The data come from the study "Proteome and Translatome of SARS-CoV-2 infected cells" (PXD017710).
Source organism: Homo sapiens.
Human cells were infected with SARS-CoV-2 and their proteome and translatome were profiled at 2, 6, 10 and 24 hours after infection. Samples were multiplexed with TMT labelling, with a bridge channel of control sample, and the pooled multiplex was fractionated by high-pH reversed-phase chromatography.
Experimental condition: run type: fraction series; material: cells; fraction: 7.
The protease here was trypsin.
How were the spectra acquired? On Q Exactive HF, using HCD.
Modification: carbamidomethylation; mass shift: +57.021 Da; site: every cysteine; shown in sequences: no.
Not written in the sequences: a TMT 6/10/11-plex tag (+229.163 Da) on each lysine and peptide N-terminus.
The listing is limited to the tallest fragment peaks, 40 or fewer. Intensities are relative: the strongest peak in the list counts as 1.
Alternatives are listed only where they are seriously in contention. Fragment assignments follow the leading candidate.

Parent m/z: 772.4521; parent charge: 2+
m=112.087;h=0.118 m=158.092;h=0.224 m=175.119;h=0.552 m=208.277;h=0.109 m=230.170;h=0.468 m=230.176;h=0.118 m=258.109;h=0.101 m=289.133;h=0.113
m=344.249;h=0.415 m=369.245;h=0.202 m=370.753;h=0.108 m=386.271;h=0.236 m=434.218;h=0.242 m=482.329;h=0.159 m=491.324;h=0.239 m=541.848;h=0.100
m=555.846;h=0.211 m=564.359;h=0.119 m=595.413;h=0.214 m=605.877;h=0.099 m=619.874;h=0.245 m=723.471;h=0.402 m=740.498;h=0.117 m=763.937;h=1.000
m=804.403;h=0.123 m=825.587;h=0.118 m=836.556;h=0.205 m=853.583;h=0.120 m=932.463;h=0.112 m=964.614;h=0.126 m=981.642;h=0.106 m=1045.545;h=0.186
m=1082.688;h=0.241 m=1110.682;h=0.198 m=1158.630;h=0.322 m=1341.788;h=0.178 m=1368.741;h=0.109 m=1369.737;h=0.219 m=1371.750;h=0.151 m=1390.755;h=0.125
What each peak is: 175.119 -> y(1) +R, 434.218 -> y(3) +QM, 804.403 -> y(6) +LQE, 932.463 -> y(7) +Q, 1045.545 -> y(8) +L, 1158.630 -> y(9) +L, 386.271 -> b(1) +R, 740.498 -> b(4) +LLQ, 853.583 -> b(5) +L, 981.642 -> b(6) +Q, 491.324 -> b(6)^2, 1110.682 -> b(7) +E, 555.846 -> b(7)^2, 619.874 -> b(8)^2 +Q, 158.092 -> y(1)-NH3, 289.133 -> y(2)-NH3, 482.329 -> b(2)-NH3, 595.413 -> b(3)-NH3, 723.471 -> b(4)-NH3, 836.556 -> b(5)-NH3, 964.614 -> b(6)-NH3, 825.587 -> a(5), 1082.688 -> a(7), 763.937 -> precursor-NH3^2, 258.109 -> internal QE, 112.087 -> immonium R-NH3, 230.170 -> intact tag
First choice: RLLQLQEQMR
Assignment confidence: 99%
Modified residues: only the fixed ones
Monoisotopic mass: 1542.8867 Da
Bond coverage: 9 of 9
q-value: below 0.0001
Protein: Desmoplakin (DSP, P15924)
Residues: 141-150
Taxon: Homo sapiens
Precursor neutral mass: 1542.890 Da
Residues whose order the peaks leave open: none